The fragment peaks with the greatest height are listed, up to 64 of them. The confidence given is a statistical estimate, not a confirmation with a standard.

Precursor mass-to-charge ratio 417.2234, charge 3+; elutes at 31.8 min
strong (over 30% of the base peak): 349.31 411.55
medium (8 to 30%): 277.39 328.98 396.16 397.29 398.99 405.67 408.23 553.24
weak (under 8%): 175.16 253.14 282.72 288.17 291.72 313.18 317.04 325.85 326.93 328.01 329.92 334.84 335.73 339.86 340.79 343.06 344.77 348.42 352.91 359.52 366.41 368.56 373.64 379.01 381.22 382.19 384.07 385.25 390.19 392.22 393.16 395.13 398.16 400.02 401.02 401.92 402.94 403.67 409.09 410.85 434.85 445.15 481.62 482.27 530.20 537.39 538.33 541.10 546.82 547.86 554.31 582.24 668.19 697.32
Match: [TMT6plex]-TNHDHQIR
ID confidence: fairly high
PTMs: a TMT 6/10/11-plex tag on the N-terminus; Intensity explained: 43%; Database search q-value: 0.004; From protein: Gephyrin (Gphn, Q03555); Position in protein: 9-16; Organism: Rattus norvegicus; Neutral mass: 1248.648 Da; Cleavage: one end was not made by the enzyme; Residues whose order the peaks leave open: T1-N2, H5-Q6
Fragment matches: y1 (175.16), y4²⁺ (277.39), y2 (288.17), b4²⁺ (349.31), prec-H2O³⁺ (411.55), b2 (445.15), y4 (553.24), b3 (582.24), y5 (668.19), b4 (697.32)

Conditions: The analysed material came from Rattus norvegicus. Conditions of this sample: strain: Han Wistar (RjHan:WI); time: 12 weeks on diet; diet: CDAA and CSAA animals mixed in one TMT plex. Digest: trypsin. The mass spectrometer used was Orbitrap Fusion Lumos, with CID as the fragmentation method. Low-resolution MS/MS; allow 0.5 m/z on fragment masses.